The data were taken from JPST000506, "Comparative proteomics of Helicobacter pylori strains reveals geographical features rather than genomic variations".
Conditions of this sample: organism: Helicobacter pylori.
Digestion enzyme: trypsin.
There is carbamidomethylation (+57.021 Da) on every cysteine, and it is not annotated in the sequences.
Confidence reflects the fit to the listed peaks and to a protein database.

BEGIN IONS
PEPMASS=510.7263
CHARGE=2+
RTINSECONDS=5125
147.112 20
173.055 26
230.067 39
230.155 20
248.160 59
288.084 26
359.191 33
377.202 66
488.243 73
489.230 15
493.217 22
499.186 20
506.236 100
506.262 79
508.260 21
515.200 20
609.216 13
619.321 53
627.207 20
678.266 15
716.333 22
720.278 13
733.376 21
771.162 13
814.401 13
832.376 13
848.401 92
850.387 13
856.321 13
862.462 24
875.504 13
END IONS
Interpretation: GDDNLEETK (confident)
PTMs: none; Precursor mass error: -2.6 ppm; Intensity explained: 53%; Cleavages seen: 7 of 8; Protein match: Proline--tRNA ligase (proS, Q9ZMJ6); Protein positions: 299-307; Taxon: Helicobacter pylori; Observed mass: 1019.438 Da; Order taken from the database: G1-D2
Identified fragments: 848.40 = y7+, 488.24 = y4-H2O+, 377.20 = y3+, 248.16 = y2+, 619.32 = y5+, 359.19 = y3-H2O+, 173.06 = b2+, 288.08 = b3+, 716.33 = y6-NH3+, 733.38 = y6+, 147.11 = y1+, 515.20 = b5+, 856.32 = b8-H2O+